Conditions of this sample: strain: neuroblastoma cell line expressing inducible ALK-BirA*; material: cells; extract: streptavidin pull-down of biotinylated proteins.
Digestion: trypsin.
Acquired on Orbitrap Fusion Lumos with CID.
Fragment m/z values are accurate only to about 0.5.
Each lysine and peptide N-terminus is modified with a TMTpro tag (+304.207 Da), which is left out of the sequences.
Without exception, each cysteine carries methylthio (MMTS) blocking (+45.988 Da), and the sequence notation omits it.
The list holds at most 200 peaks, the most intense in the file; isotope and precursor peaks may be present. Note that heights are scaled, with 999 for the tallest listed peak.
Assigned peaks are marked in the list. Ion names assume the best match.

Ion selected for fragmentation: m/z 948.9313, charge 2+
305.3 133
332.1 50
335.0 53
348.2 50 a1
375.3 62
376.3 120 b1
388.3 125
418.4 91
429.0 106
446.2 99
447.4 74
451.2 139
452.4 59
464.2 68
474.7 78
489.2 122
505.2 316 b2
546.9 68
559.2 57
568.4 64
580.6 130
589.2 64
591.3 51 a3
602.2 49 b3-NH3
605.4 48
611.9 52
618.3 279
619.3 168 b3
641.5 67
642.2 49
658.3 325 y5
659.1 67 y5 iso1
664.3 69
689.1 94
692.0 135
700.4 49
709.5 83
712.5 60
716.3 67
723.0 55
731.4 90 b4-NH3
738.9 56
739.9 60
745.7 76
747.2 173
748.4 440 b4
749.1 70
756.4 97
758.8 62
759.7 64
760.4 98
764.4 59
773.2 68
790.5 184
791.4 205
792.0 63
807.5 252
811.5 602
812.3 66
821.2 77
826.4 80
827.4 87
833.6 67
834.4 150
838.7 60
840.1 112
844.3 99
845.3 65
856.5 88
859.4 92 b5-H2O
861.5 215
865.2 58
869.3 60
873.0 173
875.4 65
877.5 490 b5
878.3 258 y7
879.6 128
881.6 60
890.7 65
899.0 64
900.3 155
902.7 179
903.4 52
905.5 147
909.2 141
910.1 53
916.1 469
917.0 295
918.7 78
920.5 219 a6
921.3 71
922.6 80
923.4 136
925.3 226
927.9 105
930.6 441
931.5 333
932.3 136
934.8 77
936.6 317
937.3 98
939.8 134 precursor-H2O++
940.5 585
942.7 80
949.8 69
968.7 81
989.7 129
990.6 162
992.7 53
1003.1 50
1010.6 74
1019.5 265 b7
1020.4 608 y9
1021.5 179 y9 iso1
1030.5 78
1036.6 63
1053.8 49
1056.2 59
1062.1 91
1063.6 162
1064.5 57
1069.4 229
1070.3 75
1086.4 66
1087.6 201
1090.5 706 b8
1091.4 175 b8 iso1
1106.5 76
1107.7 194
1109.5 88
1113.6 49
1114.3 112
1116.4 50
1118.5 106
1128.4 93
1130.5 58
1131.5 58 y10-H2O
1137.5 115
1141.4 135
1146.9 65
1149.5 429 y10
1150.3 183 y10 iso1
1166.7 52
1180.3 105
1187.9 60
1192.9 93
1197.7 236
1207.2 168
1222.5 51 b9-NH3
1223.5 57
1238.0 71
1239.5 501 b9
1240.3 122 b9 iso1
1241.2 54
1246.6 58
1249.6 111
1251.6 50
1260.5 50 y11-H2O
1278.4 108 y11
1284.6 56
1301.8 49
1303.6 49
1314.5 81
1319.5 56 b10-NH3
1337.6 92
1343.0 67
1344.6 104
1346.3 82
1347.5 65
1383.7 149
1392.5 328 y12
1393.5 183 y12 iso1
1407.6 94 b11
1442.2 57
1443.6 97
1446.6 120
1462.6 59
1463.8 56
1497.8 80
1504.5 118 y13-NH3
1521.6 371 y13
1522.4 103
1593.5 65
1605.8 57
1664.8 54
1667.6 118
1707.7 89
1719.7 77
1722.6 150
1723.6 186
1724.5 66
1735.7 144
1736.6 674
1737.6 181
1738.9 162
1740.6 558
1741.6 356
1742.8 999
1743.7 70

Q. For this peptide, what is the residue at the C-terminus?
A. The residue is arginine (R).

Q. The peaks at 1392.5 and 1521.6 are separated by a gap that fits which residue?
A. Peak-to-peak difference 129.1; matches glutamate (E), residue mass 129.0.

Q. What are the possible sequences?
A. {"AENEEAAACPAWER": "near certain, 99%"}

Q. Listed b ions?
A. b1, b2, b3, b4, b5, b7, b8, b9 and b11.

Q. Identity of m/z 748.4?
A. Ion: b4. m/z: 748.4. Corresponds to the first 4 residues (AENE), charge 1+.

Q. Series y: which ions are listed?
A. y5, y7, y9, y10, y11, y12 and y13.

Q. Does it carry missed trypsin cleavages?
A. Zero missed sites.